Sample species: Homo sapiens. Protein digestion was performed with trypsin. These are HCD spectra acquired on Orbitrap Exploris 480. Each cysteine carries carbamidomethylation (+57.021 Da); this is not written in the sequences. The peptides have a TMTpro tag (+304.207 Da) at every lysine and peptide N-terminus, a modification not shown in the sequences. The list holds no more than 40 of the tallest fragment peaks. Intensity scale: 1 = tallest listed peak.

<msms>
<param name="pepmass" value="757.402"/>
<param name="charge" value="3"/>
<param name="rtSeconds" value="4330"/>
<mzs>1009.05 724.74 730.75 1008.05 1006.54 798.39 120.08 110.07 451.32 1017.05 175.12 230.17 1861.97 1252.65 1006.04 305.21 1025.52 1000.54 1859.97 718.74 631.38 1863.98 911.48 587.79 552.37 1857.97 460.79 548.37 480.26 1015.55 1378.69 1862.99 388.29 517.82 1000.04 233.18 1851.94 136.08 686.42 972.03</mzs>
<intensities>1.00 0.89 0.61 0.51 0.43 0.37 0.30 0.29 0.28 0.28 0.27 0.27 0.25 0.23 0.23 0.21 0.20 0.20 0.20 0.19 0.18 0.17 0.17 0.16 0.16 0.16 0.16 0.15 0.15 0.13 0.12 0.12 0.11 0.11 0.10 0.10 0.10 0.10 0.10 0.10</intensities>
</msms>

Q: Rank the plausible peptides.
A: GKGS(ph)GGLNLGNFFASR (99%)

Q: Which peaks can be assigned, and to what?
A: 724.74 = prec-H3PO4+++; 798.39 = y7; 120.08 = imm F; 175.12 = y1; 1252.65 = y12; 305.21 = cleaved tag; 1025.52 = y9; 631.38 = b8-H3PO4++; 911.48 = y8; 460.79 = b4-H3PO4++; 480.26 = y4; 1378.69 = y14-H3PO4; 517.82 = b6-H3PO4++

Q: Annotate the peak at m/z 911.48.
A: m/z 911.48 is assigned as y8, that is, the last 8 residues (LGNFFASR), charge 1+.